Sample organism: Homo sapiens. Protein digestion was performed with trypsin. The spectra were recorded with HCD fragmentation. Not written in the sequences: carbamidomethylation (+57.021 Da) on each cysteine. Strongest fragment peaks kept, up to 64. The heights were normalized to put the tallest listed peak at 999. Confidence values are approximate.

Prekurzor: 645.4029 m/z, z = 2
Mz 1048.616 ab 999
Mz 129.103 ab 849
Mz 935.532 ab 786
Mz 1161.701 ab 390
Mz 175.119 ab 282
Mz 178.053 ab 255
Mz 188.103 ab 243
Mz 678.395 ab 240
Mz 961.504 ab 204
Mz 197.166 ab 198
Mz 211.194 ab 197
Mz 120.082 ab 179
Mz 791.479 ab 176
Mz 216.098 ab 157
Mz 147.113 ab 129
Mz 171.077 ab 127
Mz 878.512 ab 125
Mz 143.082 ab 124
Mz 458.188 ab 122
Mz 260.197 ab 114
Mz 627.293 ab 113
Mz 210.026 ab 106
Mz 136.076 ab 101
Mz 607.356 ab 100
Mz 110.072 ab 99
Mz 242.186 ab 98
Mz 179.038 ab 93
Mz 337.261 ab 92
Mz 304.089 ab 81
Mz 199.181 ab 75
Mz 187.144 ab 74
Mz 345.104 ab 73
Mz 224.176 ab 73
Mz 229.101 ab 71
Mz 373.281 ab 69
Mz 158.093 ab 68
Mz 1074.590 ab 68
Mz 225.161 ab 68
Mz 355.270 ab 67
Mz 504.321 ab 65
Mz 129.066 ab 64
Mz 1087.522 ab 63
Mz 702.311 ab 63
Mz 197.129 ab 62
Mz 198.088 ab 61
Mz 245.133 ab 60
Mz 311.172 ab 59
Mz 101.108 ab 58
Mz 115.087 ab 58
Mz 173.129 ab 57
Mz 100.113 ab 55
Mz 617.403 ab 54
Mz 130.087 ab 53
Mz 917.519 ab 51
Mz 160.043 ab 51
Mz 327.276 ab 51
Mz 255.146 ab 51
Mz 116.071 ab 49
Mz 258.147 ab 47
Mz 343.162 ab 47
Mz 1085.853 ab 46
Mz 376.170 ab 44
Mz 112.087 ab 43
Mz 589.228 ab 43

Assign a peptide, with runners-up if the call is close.
1) KLLGSLASVFVR 99%

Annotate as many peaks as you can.
a1 101.108, imm R-NH3 112.087, imm F 120.082, y1-NH3 158.093, y1 175.119, b2-H2O 224.176, b2-NH3 225.161, b2 242.186, internal LGS 258.147, a3 327.276, b3-H2O 337.261, b3 355.270, y5 607.356, y6 678.395, y7 791.479, y8 878.512, y9-H2O 917.519, y9 935.532, y10 1048.616, y11 1161.701

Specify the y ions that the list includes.
y1, y5, y6, y7, y8, y9, y10 and y11.

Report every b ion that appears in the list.
b2 and b3.

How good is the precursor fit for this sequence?
That is an error of +3.5 ppm, since the calculated m/z is 645.4006.

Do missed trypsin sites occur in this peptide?
Total missed: 1 (after K1).